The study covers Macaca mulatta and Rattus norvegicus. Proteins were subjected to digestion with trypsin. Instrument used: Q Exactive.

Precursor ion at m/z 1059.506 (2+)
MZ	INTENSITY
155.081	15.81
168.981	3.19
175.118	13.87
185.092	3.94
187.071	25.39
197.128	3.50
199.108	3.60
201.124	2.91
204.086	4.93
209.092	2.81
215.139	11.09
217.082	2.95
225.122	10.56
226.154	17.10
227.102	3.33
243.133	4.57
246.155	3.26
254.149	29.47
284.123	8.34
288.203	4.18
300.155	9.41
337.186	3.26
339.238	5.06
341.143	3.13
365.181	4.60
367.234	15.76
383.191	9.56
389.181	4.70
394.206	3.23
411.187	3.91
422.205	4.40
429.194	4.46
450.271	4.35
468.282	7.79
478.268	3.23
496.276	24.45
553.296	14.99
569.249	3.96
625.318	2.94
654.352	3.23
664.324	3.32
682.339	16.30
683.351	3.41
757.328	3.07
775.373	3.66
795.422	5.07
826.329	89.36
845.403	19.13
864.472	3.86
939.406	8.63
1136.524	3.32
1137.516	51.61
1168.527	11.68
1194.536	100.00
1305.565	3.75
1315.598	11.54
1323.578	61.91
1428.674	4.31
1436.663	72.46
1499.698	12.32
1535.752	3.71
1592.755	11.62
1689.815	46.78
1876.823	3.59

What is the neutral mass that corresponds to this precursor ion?
2116.997 Da, i.e. (m/z − 1.00728) × 2.

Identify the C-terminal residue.
R (arginine).

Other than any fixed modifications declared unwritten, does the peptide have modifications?
Yes, the peptide is modified: carbamidomethylation on C15 and carbamidomethylation on C16.

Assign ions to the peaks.
175.118 -> y1, 246.155 -> y2, 569.249 -> y4, 826.329 -> y6, 939.406 -> y7, 1137.516 -> y9, 1194.536 -> y10, 1323.578 -> y11, 1436.663 -> y12, 1592.755 -> y14, 1689.815 -> y15, 845.403 -> y15 2+, 243.133 -> b2, 300.155 -> b3, 429.194 -> b4, 682.339 -> b7, 795.422 -> b8, 1305.565 -> y11-H2O, 225.122 -> b2-H2O, 411.187 -> b4-H2O, 664.324 -> b7-H2O, 215.139 -> a2, 155.081 -> PG internal, 187.071 -> GE internal, 199.108 -> PT internal, 209.092 -> EP-H2O internal, 227.102 -> EP internal, 254.149 -> PGV internal, 284.123 -> GEP internal, 341.143 -> GEPG internal, 367.234 -> PGVL internal, 383.191 -> EPGV internal, 496.276 -> PGVLE internal, 553.296 -> PGVLEG internal

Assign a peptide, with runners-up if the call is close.
ELGEPGVLEGPTLPC(cam)C(cam)YAR, 0.99

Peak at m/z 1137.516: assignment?
The peak at m/z 1137.516 is the ion y9, which here means the last 9 residues (PTLPCCYAR), charge 1+.

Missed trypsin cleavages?
It has none.

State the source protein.
Zinc finger piccolo-type domain-containing protein (EGK_11633, G7MIM0, Macaca mulatta), residues 3284 to 3302; number of other genes with the same peptide: 1.

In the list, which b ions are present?
b2, b3, b4, b7 and b8.